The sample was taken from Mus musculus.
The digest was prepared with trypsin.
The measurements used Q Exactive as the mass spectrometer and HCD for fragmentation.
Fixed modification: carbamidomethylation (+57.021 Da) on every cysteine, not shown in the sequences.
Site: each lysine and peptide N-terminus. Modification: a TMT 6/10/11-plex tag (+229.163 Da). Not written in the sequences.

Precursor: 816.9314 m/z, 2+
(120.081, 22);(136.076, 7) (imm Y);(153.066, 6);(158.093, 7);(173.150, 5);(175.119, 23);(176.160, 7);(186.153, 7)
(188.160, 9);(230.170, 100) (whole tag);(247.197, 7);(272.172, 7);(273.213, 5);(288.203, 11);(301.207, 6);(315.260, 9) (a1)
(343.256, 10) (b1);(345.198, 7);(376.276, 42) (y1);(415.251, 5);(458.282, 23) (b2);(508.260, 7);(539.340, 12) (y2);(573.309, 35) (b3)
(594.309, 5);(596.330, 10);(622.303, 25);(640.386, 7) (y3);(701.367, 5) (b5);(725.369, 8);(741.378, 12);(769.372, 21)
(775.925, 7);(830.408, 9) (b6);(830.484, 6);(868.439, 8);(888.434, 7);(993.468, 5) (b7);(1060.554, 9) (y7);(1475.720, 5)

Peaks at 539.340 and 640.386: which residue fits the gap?
The gap is 101.046, which matches threonine (T), residue mass 101.048.

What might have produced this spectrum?
LDDAGEYTYK [almost certain]

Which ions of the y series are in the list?
y1, y2, y3 and y7.

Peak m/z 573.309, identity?
m/z 573.309, ion b3, the first 3 residues (LDD), charge 1+.

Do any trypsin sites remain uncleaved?
Missed sites: 0.